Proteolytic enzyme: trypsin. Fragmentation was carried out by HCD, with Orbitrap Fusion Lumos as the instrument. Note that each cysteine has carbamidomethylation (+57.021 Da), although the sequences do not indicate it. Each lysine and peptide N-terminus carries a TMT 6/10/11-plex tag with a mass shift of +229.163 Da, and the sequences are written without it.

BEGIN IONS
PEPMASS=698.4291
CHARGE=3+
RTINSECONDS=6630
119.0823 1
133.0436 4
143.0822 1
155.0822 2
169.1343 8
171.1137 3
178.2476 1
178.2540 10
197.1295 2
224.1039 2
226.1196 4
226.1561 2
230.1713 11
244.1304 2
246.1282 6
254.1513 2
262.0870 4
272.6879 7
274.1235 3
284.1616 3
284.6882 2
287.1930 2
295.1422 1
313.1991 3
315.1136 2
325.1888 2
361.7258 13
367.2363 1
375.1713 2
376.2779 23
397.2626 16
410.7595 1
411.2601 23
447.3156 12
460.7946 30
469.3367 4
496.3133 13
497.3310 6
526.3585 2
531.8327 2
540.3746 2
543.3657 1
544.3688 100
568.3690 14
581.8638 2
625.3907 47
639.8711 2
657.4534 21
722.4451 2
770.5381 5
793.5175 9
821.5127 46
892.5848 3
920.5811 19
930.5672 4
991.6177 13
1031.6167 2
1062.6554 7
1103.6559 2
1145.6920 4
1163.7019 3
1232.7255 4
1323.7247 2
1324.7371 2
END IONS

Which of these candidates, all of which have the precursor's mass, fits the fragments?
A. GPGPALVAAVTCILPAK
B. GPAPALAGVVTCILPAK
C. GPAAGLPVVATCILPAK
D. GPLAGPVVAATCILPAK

(D)

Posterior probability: 99%
Fragment ions: [(376.2779, "y1+"), (447.3156, "y2+"), (544.3688, "y3+"), (272.6879, "y3++"), (657.4534, "y4+"), (770.5381, "y5+"), (930.5672, "y6+"), (1031.6167, "y7+"), (287.1930, "b1+"), (497.3310, "b3+"), (568.3690, "b4+"), (625.3907, "b5+"), (722.4451, "b6+"), (821.5127, "b7+"), (920.5811, "b8+"), (991.6177, "b9+"), (1062.6554, "b10+"), (1163.7019, "b11+"), (1323.7247, "b12+"), (526.3585, "y3-H2O+"), (1145.6920, "b11-H2O+"), (469.3367, "a3+"), (540.3746, "a4+"), (793.5175, "a7+"), (892.5848, "a8+"), (143.0822, "internal-AA"), (155.0822, "internal-GP"), (169.1343, "internal-PV-CO"), (171.1137, "internal-VA"), (197.1295, "internal-PV"), (226.1196, "internal-AGP"), (244.1304, "internal-AAT"), (246.1282, "internal-CI-CO"), (254.1513, "internal-GPV"), (262.0870, "internal-TC"), (274.1235, "internal-CI"), (325.1888, "internal-AGPV"), (367.2363, "internal-PVVA"), (375.1713, "internal-TCI"), (133.0436, "C(cam) immonium"), (230.1713, "whole tag"), (1324.7371, "b12+ isotope")]